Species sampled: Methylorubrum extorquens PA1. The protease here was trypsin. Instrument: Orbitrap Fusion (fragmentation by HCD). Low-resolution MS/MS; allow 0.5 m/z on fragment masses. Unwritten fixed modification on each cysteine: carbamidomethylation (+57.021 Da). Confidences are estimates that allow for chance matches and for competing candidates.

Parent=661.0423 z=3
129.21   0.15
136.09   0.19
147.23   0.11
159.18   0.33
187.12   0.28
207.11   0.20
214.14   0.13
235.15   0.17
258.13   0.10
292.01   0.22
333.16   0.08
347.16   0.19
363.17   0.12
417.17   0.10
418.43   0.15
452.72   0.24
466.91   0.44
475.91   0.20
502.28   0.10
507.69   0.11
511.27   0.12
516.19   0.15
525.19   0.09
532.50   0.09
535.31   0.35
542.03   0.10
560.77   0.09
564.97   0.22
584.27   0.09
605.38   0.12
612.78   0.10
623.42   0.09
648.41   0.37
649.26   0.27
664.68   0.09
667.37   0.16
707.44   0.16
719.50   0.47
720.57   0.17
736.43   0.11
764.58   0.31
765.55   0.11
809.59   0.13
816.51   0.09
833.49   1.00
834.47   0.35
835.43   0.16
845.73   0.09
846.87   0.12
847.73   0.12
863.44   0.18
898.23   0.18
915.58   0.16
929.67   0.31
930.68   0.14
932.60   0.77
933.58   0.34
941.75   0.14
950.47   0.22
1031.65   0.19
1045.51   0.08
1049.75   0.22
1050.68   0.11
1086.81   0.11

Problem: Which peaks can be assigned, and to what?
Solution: 147.23 = y1 +K | 347.16 = y3 +SL | 535.31 = y5 +ST | 648.41 = y6 +L | 719.50 = y7 +A | 833.49 = y8 +N | 932.60 = y9 +V | 1031.65 = y10 +V | 898.23 = y19²⁺ | 941.75 = y20²⁺ +S | 187.12 = b2 +VS | 707.44 = b8 | 764.58 = b9 +G | 863.44 = b10 +V | 950.47 = b11 +S | 475.91 = b11²⁺ | 667.37 = b15²⁺ | 816.51 = y8-NH3 | 915.58 = y9-NH3 | 159.18 = a2 | 736.43 = a9 | 466.91 = y9²⁺ or b11-H2O²⁺ | 720.57 = y7 13C | 765.55 = b9 13C | 834.47 = y8 13C | 933.58 = y9 13C

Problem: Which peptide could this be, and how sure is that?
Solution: VSGGLHGVGVSVVNALSTSLK, high

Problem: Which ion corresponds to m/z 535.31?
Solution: Identity of m/z 535.31: y5 - the last 5 residues (STSLK), charge 1+.

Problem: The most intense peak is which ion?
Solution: The annotation at m/z 833.49 is y8, which stands for the last 8 residues (NALSTSLK), charge 1+.